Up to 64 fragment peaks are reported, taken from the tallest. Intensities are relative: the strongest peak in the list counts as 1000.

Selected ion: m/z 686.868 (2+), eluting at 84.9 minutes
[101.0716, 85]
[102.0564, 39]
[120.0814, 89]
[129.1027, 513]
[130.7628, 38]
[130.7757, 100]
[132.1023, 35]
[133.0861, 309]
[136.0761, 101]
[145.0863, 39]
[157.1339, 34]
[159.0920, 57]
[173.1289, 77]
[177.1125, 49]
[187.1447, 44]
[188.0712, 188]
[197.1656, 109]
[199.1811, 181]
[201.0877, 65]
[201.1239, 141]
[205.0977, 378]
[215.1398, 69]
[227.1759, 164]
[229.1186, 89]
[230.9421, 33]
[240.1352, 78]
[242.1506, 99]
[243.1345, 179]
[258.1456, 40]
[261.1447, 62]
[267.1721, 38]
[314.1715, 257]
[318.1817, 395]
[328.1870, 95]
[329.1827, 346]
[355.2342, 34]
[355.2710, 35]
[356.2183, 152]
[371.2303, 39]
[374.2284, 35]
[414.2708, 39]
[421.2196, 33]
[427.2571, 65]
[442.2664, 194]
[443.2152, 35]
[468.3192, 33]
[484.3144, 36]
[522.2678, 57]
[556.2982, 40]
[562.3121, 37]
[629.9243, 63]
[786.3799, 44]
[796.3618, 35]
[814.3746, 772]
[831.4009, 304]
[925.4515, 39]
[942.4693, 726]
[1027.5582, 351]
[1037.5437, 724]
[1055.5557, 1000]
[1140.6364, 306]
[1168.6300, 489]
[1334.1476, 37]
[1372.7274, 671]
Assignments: 205.10: y_1 +W | 318.18: y_2 +L | 421.22: b_3 +RTY | 522.27: b_4 +T | 814.37: b_6 +YE | 942.47: b_7 +K | 1055.56: b_8 +L | 1168.63: b_9 +L | 796.36: b_6-H2O | 925.45: b_7-NH3 | 1037.54: b_8-H2O | 786.38: a_6 | 1027.56: a_8 | 1140.64: a_9 | 1372.73: precursor | 199.18: internal LL-CO | 227.18: internal LL | 240.14: internal EK-H2O | 258.15: internal EK | 355.27: internal KLL | 371.23: internal EKL | 484.31: internal EKLL | 102.06: immonium E | 136.08: immonium Y | 159.09: immonium W
Putative peptide: RTYTYEKLLW (prob. 0.99)
Modified residues: none
Bond coverage: 6 of 9
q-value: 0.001
Neutral mass: 1371.721 Da
Residues whose order the peaks leave open: R1-Y3, Y5-E6

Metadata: Species sampled: Homo sapiens. Protease treatment was omitted before the peptides were measured. These spectra were measured on Q Exactive HF.